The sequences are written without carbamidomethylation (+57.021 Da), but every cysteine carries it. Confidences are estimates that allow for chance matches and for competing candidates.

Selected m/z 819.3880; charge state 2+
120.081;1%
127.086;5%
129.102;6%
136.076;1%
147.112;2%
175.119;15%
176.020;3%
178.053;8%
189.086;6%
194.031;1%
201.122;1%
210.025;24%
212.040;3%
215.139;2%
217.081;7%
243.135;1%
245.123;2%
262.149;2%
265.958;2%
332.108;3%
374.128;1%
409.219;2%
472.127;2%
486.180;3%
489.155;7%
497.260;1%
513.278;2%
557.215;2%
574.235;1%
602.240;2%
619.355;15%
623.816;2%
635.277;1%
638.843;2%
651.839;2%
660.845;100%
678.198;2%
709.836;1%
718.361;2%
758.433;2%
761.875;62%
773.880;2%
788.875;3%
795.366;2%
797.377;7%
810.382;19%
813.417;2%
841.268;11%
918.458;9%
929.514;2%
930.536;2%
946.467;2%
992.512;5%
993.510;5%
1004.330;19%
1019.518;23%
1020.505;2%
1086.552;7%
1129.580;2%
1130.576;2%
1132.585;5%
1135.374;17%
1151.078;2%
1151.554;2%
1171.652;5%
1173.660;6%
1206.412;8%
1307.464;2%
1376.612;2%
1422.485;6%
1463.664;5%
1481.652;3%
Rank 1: DSDGNITCRPIFSR (0.99)
Intensity explained: 53%
Backbone bonds with an ion: 9 of 13
Organism: Drosophila melanogaster
Residues the ladder does not order: G4-N5, T7-R9, P10-I11
Fragment annotation:
120.08	imm F
175.12	y1+
215.14	internal IT
245.12	y2-NH3+
262.15	y2+
374.13	internal SDGN
409.22	y3+
472.13	b5-NH3+
489.16	b5+
602.24	b6+
619.36	y5+
623.82	y10-NH3++
651.84	y11-H2O++
660.85	y11++
718.36	y12++
758.43	y6-NH3+
761.88	y13++
810.38	parent-H2O++
918.46	y7-NH3+
1132.59	y9-NH3+
1376.61	b12+
1463.66	b13+

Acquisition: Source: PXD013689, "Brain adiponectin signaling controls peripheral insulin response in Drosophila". The sample is from Drosophila melanogaster. Sample details: material: whole larvae lysate; extract: anti-Myc immunoprecipitation. Proteolytic enzyme: trypsin. Source instrument: Q Exactive.